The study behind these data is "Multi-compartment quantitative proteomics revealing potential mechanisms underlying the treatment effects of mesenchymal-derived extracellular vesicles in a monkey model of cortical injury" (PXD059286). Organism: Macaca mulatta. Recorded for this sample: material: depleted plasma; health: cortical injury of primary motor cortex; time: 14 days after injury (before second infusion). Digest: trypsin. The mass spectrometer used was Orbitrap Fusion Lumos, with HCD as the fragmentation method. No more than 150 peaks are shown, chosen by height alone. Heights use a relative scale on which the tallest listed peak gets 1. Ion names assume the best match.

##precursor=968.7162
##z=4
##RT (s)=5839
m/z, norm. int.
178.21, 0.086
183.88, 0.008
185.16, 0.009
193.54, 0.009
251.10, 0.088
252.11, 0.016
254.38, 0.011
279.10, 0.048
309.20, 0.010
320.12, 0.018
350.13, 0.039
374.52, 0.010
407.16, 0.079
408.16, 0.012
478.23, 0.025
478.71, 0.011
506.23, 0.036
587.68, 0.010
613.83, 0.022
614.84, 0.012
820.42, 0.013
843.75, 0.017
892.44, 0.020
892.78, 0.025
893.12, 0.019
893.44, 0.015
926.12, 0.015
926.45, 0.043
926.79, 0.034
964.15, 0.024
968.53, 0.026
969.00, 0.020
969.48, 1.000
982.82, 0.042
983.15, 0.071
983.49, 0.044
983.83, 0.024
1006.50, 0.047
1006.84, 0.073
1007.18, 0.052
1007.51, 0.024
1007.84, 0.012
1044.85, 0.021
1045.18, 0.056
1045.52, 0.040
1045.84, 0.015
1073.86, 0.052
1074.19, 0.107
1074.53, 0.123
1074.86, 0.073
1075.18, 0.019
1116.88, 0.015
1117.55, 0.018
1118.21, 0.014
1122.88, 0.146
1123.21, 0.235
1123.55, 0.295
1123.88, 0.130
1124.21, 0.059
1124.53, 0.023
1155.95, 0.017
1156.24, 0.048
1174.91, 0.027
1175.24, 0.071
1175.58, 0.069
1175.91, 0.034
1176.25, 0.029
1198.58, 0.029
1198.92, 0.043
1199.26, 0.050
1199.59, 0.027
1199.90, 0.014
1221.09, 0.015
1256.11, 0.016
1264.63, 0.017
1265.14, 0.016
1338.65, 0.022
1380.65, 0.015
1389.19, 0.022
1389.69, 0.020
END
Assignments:
613.83 y(10)++
1264.63 y(23)++
892.44 y(24)+++ +F
926.12 y(25)+++ +T
982.82 y(27)+++ +GL
1006.50 y(28)+++ +A
1044.85 y(29)+++ +D
1073.86 y(30)+++ +S
1122.88 y(31)+++ +F
1174.91 y(33)+++ +GV
1198.58 y(34)+++ +A
279.10 b(2) +DY
350.13 b(3) +A
407.16 b(4) +G
506.23 b(5) +V
1338.65 y(11)-NH3
1256.11 y(23)-NH3++
251.10 a(2)
478.23 a(5)
252.11 a(2) 13C
408.16 b(4) 13C
892.78 y(24)+++ 13C
893.12 y(24)+++ 13C2
926.45 y(25)+++ 13C
926.79 y(25)+++ 13C2
983.15 y(27)+++ 13C
983.49 y(27)+++ 13C2
983.83 y(27)+++ 13C3
1006.84 y(28)+++ 13C
1007.18 y(28)+++ 13C2
1007.51 y(28)+++ 13C3
1045.18 y(29)+++ 13C
1045.52 y(29)+++ 13C2
1074.19 y(30)+++ 13C
1074.53 y(30)+++ 13C2
1074.86 y(30)+++ 13C3
1123.21 y(31)+++ 13C
1123.55 y(31)+++ 13C2
1123.88 y(31)+++ 13C3
1175.24 y(33)+++ 13C
1175.58 y(33)+++ 13C2
1175.91 y(33)+++ 13C3
1265.14 y(23)++ 13C
Top candidate: DYAGVFSDAGLTFASSSGQQTAQRAELQC[Carbamidomethyl]PQPATRR (0.90)
Formula: C163H255N51O57S
Calculated monoisotopic mass: 3870.8344 Da
Matched intensity: 58%
Bonds covered: 12 of 35
Neutral mass: 3870.836 Da